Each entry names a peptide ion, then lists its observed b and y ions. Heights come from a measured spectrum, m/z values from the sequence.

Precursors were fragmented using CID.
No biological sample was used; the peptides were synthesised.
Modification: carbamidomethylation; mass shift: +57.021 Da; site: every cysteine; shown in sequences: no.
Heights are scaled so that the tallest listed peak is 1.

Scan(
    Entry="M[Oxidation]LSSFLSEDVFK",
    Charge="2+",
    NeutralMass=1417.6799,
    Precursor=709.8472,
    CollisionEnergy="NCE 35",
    mass=[261.1267,294.1812,348.1588,393.2496,419.2213,435.1908,492.7555,508.2766,536.2715,579.7875,582.2592,636.3295,637.3192,695.3433,724.3512,782.3753,837.4352,911.4179,984.5037,1026.4448,1071.5356,1125.5133,1158.5677,1271.6519,1272.5817],
    abundance=[0.33,0.11,0.13,0.07,0.01,0.05,0.01,0.17,0.03,0.04,0.11,0.02,0.22,0.27,0.81,0.06,0.59,0.05,0.40,0.07,0.63,0.09,1.00,0.04,0.09],
    ann=["b(2)","y(2)","b(3)","y(3)","y(7)^2+","b(4)","y(8)^2+","y(4)","y(9)^2+","y(10)^2+","b(5)","y(11)^2+","y(5)","b(6)","y(6)","b(7)","y(7)","b(8)","y(8)","b(9)","y(9)","b(10)","y(10)","y(11)","b(11)"]
)

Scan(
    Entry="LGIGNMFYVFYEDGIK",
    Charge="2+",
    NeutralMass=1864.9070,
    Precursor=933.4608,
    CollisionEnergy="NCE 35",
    mass=[284.1969,317.2183,341.2183,432.2453,455.2613,561.2878,567.2793,586.3018,706.3337,724.3512,733.3702,763.3552,791.8660,848.4080,871.4196,876.9187,896.4335,970.4880,995.5019,1133.5514,1142.5703,1280.6198,1305.6337,1411.6603,1434.6763,1525.7031,1549.7031,1582.7246,1606.7246,1695.8087,1719.8087,1752.8302],
    abundance=[0.01,0.07,0.02,0.07,0.03,0.12,0.01,0.07,0.02,0.38,0.07,0.01,0.01,0.19,0.91,0.06,0.09,0.69,0.14,0.98,0.09,1.00,0.05,0.22,0.03,0.13,0.07,0.19,0.02,0.01,0.04,0.01],
    ann=["b(3)","y(3)","b(4)","y(4)","b(5)","y(5)","y(9)^2+","b(6)","y(11)^2+","y(6)","b(7)","y(12)^2+","y(13)^2+","y(14)^2+","y(7)","y(15)^2+","b(8)","y(8)","b(9)","y(9)","b(10)","y(10)","b(11)","y(11)","b(12)","y(12)","b(13)","y(13)","b(14)","y(14)","b(15)","y(15)"]
)

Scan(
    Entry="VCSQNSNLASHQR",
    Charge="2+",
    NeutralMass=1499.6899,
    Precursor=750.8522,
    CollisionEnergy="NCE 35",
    mass=[260.1064,303.1775,347.1384,440.2365,513.7574,527.2685,577.7867,589.2399,598.3056,621.3027,676.2719,711.3896,790.3148,825.4326,903.3989,912.4646,974.4360,1026.5076,1154.5662,1198.5270,1241.5981,1326.5856],
    abundance=[0.14,0.11,0.06,0.34,0.07,0.55,0.12,0.10,0.59,1.00,0.09,0.19,0.04,0.25,0.10,0.43,0.07,0.42,0.07,0.11,0.31,0.03],
    ann=["b(2)","y(2)","b(3)","y(3)","y(9)^2+","y(4)","y(10)^2+","b(5)","y(5)","y(11)^2+","b(6)","y(6)","b(7)","y(7)","b(8)","y(8)","b(9)","y(9)","y(10)","b(11)","y(11)","b(12)"]
)

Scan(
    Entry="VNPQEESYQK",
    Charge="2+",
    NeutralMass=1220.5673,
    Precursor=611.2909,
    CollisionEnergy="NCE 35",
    mass=[214.1186,275.1714,311.1714,392.1796,438.2347,439.2299,456.2089,504.7353,525.2667,561.7567,568.2725,654.3093,697.3151,783.3519,784.3472,911.4105,947.4105,1008.4633,1075.4691,1122.5062],
    abundance=[0.04,0.01,0.01,0.01,0.01,0.01,0.01,1.00,0.02,0.03,0.01,0.02,0.01,0.02,0.01,0.01,0.01,0.23,0.01,0.01],
    ann=["b(2)","y(2)","b(3)","y(6)^2+","y(3)","b(4)","y(7)^2+","y(8)^2+","y(4)","y(9)^2+","b(5)","y(5)","b(6)","y(6)","b(7)","y(7)","b(8)","y(8)","b(9)","y(9)"]
)

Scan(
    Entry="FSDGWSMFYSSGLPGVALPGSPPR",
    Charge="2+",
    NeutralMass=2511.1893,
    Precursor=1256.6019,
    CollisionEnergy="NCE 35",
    mass=[369.2245,407.1561,456.2565,513.2780,593.2354,609.3537,610.3307,680.2675,696.3857,723.4148,794.4519,811.3079,851.4516,893.5203,950.5418,958.3763,960.4879,1047.5946,1053.5275,1082.0382,1121.4397,1139.5516,1160.6786,1183.0677,1208.4717,1217.7001,1295.5038,1304.7321,1352.5253,1391.7642,1465.6093,1554.8275,1562.6620,1619.6835,1701.8959,1718.7520,1789.7891,1832.9364,1902.8730,1919.9684],
    abundance=[0.02,0.01,0.01,0.01,0.02,0.01,0.42,0.01,0.01,0.11,0.23,0.01,0.01,0.01,0.03,0.02,0.01,1.00,0.01,0.01,0.04,0.01,0.04,0.01,0.01,0.11,0.01,0.07,0.02,0.14,0.31,0.10,0.01,0.01,0.08,0.12,0.08,0.02,0.28,0.03],
    ann=["y(3)","b(4)","y(4)","y(5)","b(5)","y(13)^2+","y(6)","b(6)","y(15)^2+","y(7)","y(8)","b(7)","y(17)^2+","y(9)","y(10)","b(8)","y(19)^2+","y(11)","y(20)^2+","y(21)^2+","b(9)","y(22)^2+","y(12)","y(23)^2+","b(10)","y(13)","b(11)","y(14)","b(12)","y(15)","b(13)","y(16)","b(14)","b(15)","y(17)","b(16)","b(17)","y(18)","b(18)","y(19)"]
)

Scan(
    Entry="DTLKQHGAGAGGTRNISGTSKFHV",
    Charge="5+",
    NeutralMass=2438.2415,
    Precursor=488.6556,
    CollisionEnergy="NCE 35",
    mass=[177.4410,201.6104,206.4517,217.0819,240.1343,255.1452,259.1414,265.6579,284.4839,288.1521,303.4910,309.1739,325.8468,327.1700,330.1660,346.1772,359.6978,362.1928,365.1844,388.2085,390.7036,402.2136,426.2221,431.7245,449.5774,450.9006,468.5845,487.5917,488.2665,490.2514,518.7621,526.6096,545.2880,547.2729,553.9569,555.6203,572.9641,574.6274,586.3195,597.7968,608.3100,617.3406,618.6503,623.3386,637.3207,661.3365,673.8624,704.0349,718.3882,723.3784,729.0418,730.8839,732.8688,741.7296,766.4024,774.7281,775.4097,775.4121,780.3999,789.4108,794.9131,830.4317,851.4370,858.9424,861.4375,862.4418,908.4584,911.9614,927.4719,955.4774,975.5258,979.4955,991.5012,1019.5248,1036.5171,1055.5487,1089.5687,1093.5385,1346.7175],
    abundance=[0.01,0.05,0.01,0.11,0.02,0.05,0.01,0.01,0.05,0.01,0.01,0.08,0.03,0.01,0.06,0.02,0.10,0.18,0.01,0.08,0.15,0.14,0.19,0.08,0.10,0.09,0.14,0.01,0.01,0.04,0.06,0.20,0.08,0.07,0.20,0.14,1.00,0.36,0.58,0.06,0.11,0.26,0.22,0.04,0.04,0.04,0.09,0.06,0.04,0.11,0.02,0.31,0.05,0.01,0.07,0.01,0.09,0.09,0.02,0.03,0.14,0.01,0.01,0.02,0.03,0.07,0.01,0.01,0.01,0.01,0.01,0.01,0.01,0.01,0.01,0.01,0.01,0.01,0.01],
    ann=["y(4)^3+","y(3)^2+","y(5)^3+","b(2)","y(6)^3+","y(2)","y(7)^3+","y(4)^2+","b(8)^3+","y(8)^3+","b(9)^3+","y(5)^2+","y(9)^3+","b(10)^3+","b(3)","b(11)^3+","y(6)^2+","b(6)^2+","b(12)^3+","y(7)^2+","b(7)^2+","y(3)","b(8)^2+","y(8)^2+","y(12)^3+","b(14)^3+","y(13)^3+","y(14)^3+","y(9)^2+","b(10)^2+","b(11)^2+","b(16)^3+","y(10)^2+","b(12)^2+","y(17)^3+","b(17)^3+","y(18)^3+","b(18)^3+","b(5)","b(13)^2+","b(19)^3+","y(5)","y(19)^3+","y(11)^2+","b(20)^3+","y(20)^3+","y(12)^2+","y(21)^3+","y(6)","b(6)","b(22)^3+","y(14)^2+","b(15)^2+","y(22)^3+","y(15)^2+","b(23)^3+","y(7)","y(23)^3+","b(7)","b(16)^2+","y(16)^2+","y(17)^2+","b(8)","y(18)^2+","b(18)^2+","y(8)","b(9)","b(19)^2+","y(19)^2+","b(20)^2+","y(9)","b(10)","y(20)^2+","b(21)^2+","b(11)","y(21)^2+","y(10)","b(12)","y(12)"]
)

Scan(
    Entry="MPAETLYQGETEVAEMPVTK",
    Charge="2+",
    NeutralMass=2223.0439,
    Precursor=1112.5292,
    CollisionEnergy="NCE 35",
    mass=[347.2289,429.1802,444.2816,530.2279,575.3221,617.3052,643.3120,704.3647,775.4019,791.3769,806.3753,847.9189,874.4703,898.4427,934.4339,962.9641,991.4553,998.4826,1003.5129,1047.0090,1104.5605,1120.4979,1221.5457,1233.6031,1290.6246,1350.5883,1418.6832,1449.6566,1520.6937,1581.7465,1649.7363,1694.8306,1780.7769,1795.8783,1877.8296,1924.9208,1976.8979,1995.9580],
    abundance=[0.01,0.07,0.57,0.06,0.30,0.01,0.14,0.16,0.42,0.01,0.13,0.01,0.22,0.02,0.33,0.03,0.04,0.01,0.17,0.13,0.15,0.03,0.06,0.15,1.00,0.10,0.46,0.19,0.10,0.65,0.22,0.16,0.29,0.14,0.01,0.02,0.03,0.01],
    ann=["y(3)","b(4)","y(4)","b(5)","y(5)","y(11)^2+","b(6)","y(6)","y(7)","y(14)^2+","b(7)","y(15)^2+","y(8)","y(16)^2+","b(8)","y(17)^2+","b(9)","y(18)^2+","y(9)","y(19)^2+","y(10)","b(10)","b(11)","y(11)","y(12)","b(12)","y(13)","b(13)","b(14)","y(14)","b(15)","y(15)","b(16)","y(16)","b(17)","y(17)","b(18)","y(18)"]
)

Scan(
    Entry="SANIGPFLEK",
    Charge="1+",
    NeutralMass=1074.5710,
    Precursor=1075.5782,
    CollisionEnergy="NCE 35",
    mass=[386.2034,389.2395,443.2249,536.3079,540.2776,633.3607,687.3461,690.3821,800.4301,803.4662,917.5091,929.4727,988.5462],
    abundance=[0.02,0.06,0.01,0.03,0.01,0.54,0.04,1.00,0.07,0.38,0.30,0.12,0.03],
    ann=["b(4)","y(3)","b(5)","y(4)","b(6)","y(5)","b(7)","y(6)","b(8)","y(7)","y(8)","b(9)","y(9)"]
)